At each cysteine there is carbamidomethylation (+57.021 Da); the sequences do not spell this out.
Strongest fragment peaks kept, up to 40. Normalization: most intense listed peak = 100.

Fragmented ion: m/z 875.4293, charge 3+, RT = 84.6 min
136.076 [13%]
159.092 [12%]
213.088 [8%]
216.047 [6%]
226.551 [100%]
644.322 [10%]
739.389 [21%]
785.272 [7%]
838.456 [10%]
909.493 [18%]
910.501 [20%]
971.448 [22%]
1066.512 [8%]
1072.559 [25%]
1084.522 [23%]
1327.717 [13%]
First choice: EAERDIGAELPDAGQYAVGNVFFR
Certainty: 90%
PTMs: none; Calculated mass: 2623.2667 Da; Precursor mass error: -0.2 ppm; Explained intensity: 53%; Backbone bonds with an ion: 6 of 23; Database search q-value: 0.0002; Order taken from the database: E1-E9, P11-Q15, G19-R24
Identified fragments:
136.076 [13%] (immonium Y)
159.092 [12%] (?)
213.088 [8%] (int PD)
216.047 [6%] (?)
226.551 [100%] (?)
644.322 [10%] (?)
739.389 [21%] (y6+)
785.272 [7%] (?)
838.456 [10%] (y7+)
909.493 [18%] (y8+)
910.501 [20%] (y8+ 13C)
971.448 [22%] (b9+)
1066.512 [8%] (b10-H2O+)
1072.559 [25%] (y9+)
1084.522 [23%] (b10+)
1327.717 [13%] (?)

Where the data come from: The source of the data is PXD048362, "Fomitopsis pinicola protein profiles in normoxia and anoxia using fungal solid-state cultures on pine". Derived from Fomitopsis pinicola. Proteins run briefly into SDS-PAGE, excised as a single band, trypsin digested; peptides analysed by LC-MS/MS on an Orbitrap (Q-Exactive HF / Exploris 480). Digestion enzyme: trypsin. Measurements were performed with Orbitrap Exploris 480 as the instrument.